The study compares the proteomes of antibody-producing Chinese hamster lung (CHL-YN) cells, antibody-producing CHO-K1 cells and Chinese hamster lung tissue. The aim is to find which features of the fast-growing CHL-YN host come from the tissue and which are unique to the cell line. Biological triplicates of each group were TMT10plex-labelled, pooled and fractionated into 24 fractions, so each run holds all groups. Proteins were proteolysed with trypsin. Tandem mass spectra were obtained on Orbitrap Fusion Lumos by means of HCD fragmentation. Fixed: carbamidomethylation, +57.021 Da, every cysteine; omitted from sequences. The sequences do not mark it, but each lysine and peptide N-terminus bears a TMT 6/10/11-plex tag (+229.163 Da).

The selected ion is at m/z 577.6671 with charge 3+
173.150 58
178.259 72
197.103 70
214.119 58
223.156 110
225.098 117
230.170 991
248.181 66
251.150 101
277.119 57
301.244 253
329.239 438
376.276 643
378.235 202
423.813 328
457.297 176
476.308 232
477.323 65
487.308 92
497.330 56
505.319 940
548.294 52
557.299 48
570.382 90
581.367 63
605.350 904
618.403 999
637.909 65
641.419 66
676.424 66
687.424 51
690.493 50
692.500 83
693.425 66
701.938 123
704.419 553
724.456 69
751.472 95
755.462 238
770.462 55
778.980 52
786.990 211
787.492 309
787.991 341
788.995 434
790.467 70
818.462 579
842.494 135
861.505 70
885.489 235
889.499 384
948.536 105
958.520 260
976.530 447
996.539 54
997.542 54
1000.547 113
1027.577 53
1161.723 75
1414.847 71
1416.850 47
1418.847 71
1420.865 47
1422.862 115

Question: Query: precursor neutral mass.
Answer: The value is 1729.979 Da, the product of (m/z − 1.00728) and 3.

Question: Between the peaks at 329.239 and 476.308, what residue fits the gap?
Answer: Between the peaks lies a gap of 147.069, matching phenylalanine (F), for which the residue mass is 147.068.

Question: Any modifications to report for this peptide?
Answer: No, none to report.

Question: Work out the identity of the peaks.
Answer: 376.276 = y1 +K | 505.319 = y2 +E | 618.403 = y3 +L | 755.462 = y4 +H | 378.235 = y4++ | 842.494 = y5 +S | 1027.577 = y7 +NA | 329.239 = b1 +V | 476.308 = b2 +F | 605.350 = b3 +E | 704.419 = b4 +V | 818.462 = b5 +N | 889.499 = b6 +A | 976.530 = b7 +S | 557.299 = b8++ +H | 487.308 = y2-H2O | 958.520 = b7-H2O | 548.294 = b8-H2O++ | 301.244 = a1 | 676.424 = a4 | 790.467 = a5 | 861.505 = a6 | 948.536 = a7 | 197.103 = int(SH-CO) | 214.119 = int(VN) | 223.156 = int(HL-CO) | 225.098 = int(SH) | 251.150 = int(HL) | 277.119 = int(FE) | 230.170 = cleaved tag

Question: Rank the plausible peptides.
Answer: VFEVNASHLEK [0.99]
Probable second peptide in the scan: VQLAEDLKK, charge 3, m/z 577.70; its peaks: 457.297 = b2 | 570.382 = b3 | 641.419 = b4 | 770.462 = b5 | 885.489 = b6 | 1161.723 = y6